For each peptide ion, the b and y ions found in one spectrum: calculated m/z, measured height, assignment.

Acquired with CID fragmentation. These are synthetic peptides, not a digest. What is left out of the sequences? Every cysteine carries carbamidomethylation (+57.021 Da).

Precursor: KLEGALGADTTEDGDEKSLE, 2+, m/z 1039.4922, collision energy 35
371.229/0.070 <b3>
428.250/0.030 <b4>
476.271/0.110 <y4>
499.287/0.080 <b5>
561.743/0.010 <y10²⁺>
605.314/0.320 <y5>
612.372/0.280 <b6>
651.315/0.030 <b13²⁺>
669.393/0.080 <b7>
705.299/0.010 <y13²⁺>
720.341/0.030 <y6>
733.810/0.020 <y14²⁺>
737.339/0.030 <b15²⁺>
740.430/0.220 <b8>
777.362/0.580 <y7>
790.352/0.010 <y15²⁺>
801.860/0.100 <b16²⁺>
825.871/0.010 <y16²⁺>
854.381/0.030 <y17²⁺>
855.457/0.530 <b9>
865.908/0.090 <b17²⁺>
892.389/0.450 <y8>
909.424/0.410 <b18²⁺>
918.903/0.020 <y18²⁺>
956.505/0.460 <b10>
965.966/1.000 <b19²⁺>
975.445/0.260 <y19²⁺>
1021.432/0.540 <y9>
1057.552/0.110 <b11>
1122.480/0.110 <y10>
1186.595/0.300 <b12>
1223.527/0.450 <y11>
1301.622/0.910 <b13>
1338.554/0.210 <y12>
1358.643/0.070 <b14>
1409.591/0.090 <y13>
1466.613/0.380 <y14>
1473.670/0.610 <b15>
1579.697/0.140 <y15>
1602.713/0.240 <b16>
1650.734/0.040 <y16>
1707.755/0.160 <y17>
1730.808/0.050 <b17>
1836.798/0.050 <y18>
1949.882/0.020 <y19>

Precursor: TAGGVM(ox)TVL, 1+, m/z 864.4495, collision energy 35
479.253/0.135 <y4>
533.239/0.108 <b6>
634.286/0.135 <b7>
692.365/0.135 <y7>
733.355/1.000 <b8>

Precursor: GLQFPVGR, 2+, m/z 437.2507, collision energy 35
171.113/0.140 <b2>
175.119/0.020 <y1>
214.634/0.060 <y4²⁺>
232.140/0.050 <y2>
299.171/0.430 <b3>
331.209/0.020 <y3>
352.198/0.890 <y6²⁺>
408.740/0.080 <y7²⁺>
428.262/1.000 <y4>
446.240/0.190 <b4>
543.293/0.020 <b5>
575.330/0.900 <y5>
642.361/0.020 <b6>
703.389/0.170 <y6>

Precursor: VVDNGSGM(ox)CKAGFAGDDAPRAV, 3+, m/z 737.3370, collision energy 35
314.171/0.030 <b3>
345.224/0.010 <y3>
428.214/0.030 <b4>
436.217/0.040 <y9²⁺>
442.277/0.280 <y4>
485.235/0.020 <b5>
509.751/0.040 <y10²⁺>
513.314/0.240 <y5>
538.262/0.020 <y11²⁺>
568.247/0.030 <b11²⁺>
572.267/0.030 <b6>
573.781/0.020 <y12²⁺>
596.758/0.090 <b12²⁺>
628.341/0.170 <y6>
629.289/0.070 <b7>
637.828/0.080 <y13²⁺>
670.292/0.140 <b13²⁺>
705.811/0.290 <b14²⁺>
717.843/0.060 <y14²⁺>
743.368/0.060 <y7>
776.324/0.020 <b8>
791.361/0.130 <y15²⁺>
800.390/0.650 <y8>
819.872/0.230 <y16²⁺>
849.348/0.160 <b17²⁺>
863.388/0.150 <y17²⁺>
871.427/0.300 <y9>
884.867/0.170 <b18²⁺>
891.898/0.230 <y18²⁺>
936.355/0.010 <b9>
948.920/0.250 <y19²⁺>
1006.433/1.000 <y20²⁺>
1011.444/0.020 <b20²⁺>
1018.495/0.050 <y10>
1046.962/0.010 <b21²⁺>
1055.968/0.010 <y21²⁺>
1064.450/0.020 <b10>
1075.517/0.070 <y11>
1135.487/0.020 <b11>
1146.554/0.030 <y12>
1192.509/0.030 <b12>
1339.577/0.020 <b13>

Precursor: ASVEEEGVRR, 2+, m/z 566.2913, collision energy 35
175.119/0.368 <y1>
258.145/0.035 <b3>
308.680/0.368 <y5²⁺>
331.220/0.123 <y2>
373.201/0.772 <y6²⁺>
387.187/0.070 <b4>
430.288/0.053 <y3>
437.723/0.123 <y7²⁺>
479.235/0.140 <b9²⁺>
487.310/1.000 <y4>
516.230/0.053 <b5>
530.773/0.246 <y9²⁺>
616.353/0.298 <y5>
645.273/0.053 <b6>
702.294/0.053 <b7>
745.395/0.088 <y6>
801.362/0.018 <b8>
874.438/0.053 <y7>
957.464/0.667 <b9>

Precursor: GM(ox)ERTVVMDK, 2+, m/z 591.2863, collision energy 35
262.140/0.500 <y2>
393.180/0.625 <y3>
424.737/0.125 <y7²⁺>
492.249/0.250 <y4>
690.324/0.375 <b6>
789.392/1.000 <b7>
920.433/0.875 <b8>
1035.460/1.000 <b9>

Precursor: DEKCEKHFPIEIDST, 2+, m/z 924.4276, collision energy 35
529.761/0.010 <y9²⁺>
533.202/0.030 <b4>
564.251/0.030 <y5>
642.806/0.050 <b10²⁺>
662.245/0.070 <b5>
707.327/0.240 <b11²⁺>
738.345/0.060 <y12²⁺>
763.869/0.540 <b12²⁺>
774.388/0.330 <y7>
790.340/0.100 <b6>
802.393/0.200 <y13²⁺>
821.383/1.000 <b13²⁺>
864.898/0.350 <b14²⁺>
866.914/0.410 <y14²⁺>
1058.515/0.140 <y9>
1074.467/0.480 <b8>
1171.520/0.020 <b9>
1186.610/0.080 <y10>
1284.604/0.110 <b10>
1315.653/0.020 <y11>
1413.647/0.050 <b11>
1475.683/0.040 <y12>

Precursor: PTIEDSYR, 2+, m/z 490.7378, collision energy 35
175.119/0.010 <y1>
199.108/0.220 <b2>
270.624/0.020 <y4²⁺>
312.192/0.040 <b3>
335.146/0.020 <y5²⁺>
338.182/0.050 <y2>
391.688/0.050 <y6²⁺>
425.214/0.370 <y3>
441.234/0.170 <b4>
442.211/0.110 <y7²⁺>
540.241/0.320 <y4>
556.261/0.190 <b5>
643.293/0.040 <b6>
669.284/0.770 <y5>
782.368/1.000 <y6>
883.416/0.350 <y7>

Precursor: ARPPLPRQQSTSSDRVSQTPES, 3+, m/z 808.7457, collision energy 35
332.145/0.020 <y3>
535.335/0.020 <b5>
747.352/0.020 <y7>
761.392/0.230 <b14²⁺>
788.489/0.040 <b7>
903.453/0.130 <y8>
945.451/0.020 <y17²⁺>
1001.993/0.010 <y18²⁺>
1047.046/0.060 <b19²⁺>
1050.519/0.030 <y19²⁺>
1099.046/1.000 <y20²⁺>

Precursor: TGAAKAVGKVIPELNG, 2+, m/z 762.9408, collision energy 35
230.114/0.030 <b3>
301.151/0.030 <b4>
303.166/0.020 <y3>
429.246/0.040 <b5>
432.209/0.020 <y4>
442.272/0.020 <b10²⁺>
498.814/0.020 <b11²⁺>
500.283/0.060 <b6>
513.303/0.030 <y10²⁺>
529.262/0.660 <y5>
547.340/0.020 <b12²⁺>
548.822/0.020 <y11²⁺>
599.351/0.140 <b7>
611.861/0.090 <b13²⁺>
612.869/0.030 <y12²⁺>
642.346/0.120 <y6>
648.388/0.040 <y13²⁺>
656.373/0.060 <b8>
668.403/0.290 <b14²⁺>
683.906/0.020 <y14²⁺>
712.417/0.040 <y15²⁺>
725.425/0.380 <b15²⁺>
741.414/0.080 <y7>
784.468/0.040 <b9>
869.509/0.030 <y8>
883.536/0.100 <b10>
926.531/0.150 <y9>
996.620/1.000 <b11>
1025.599/0.100 <y10>
1093.673/0.020 <b12>
1096.636/0.160 <y11>
1222.715/0.030 <b13>
1224.731/0.020 <y12>
1335.799/0.020 <b14>

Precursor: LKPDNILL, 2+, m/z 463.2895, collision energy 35
132.102/0.030 <y1>
227.637/0.030 <b4²⁺>
242.186/0.440 <b2>
245.186/0.210 <y2>
341.200/0.110 <b6²⁺>
358.270/0.030 <y3>
397.742/0.590 <b7²⁺>
406.747/0.130 <y7²⁺>
454.266/0.420 <b4>
568.309/0.040 <b5>
681.393/0.460 <b6>
684.393/1.000 <y6>
794.477/0.640 <b7>
812.488/0.030 <y7>

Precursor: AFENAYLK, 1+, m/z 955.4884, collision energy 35
348.155/0.119 <b3>
423.260/0.738 <y3>
462.198/0.310 <b4>
494.297/0.393 <y4>
533.235/0.845 <b5>
608.340/1.000 <y5>
696.299/0.857 <b6>
737.383/0.417 <y6>
809.383/0.976 <b7>
884.451/0.083 <y7>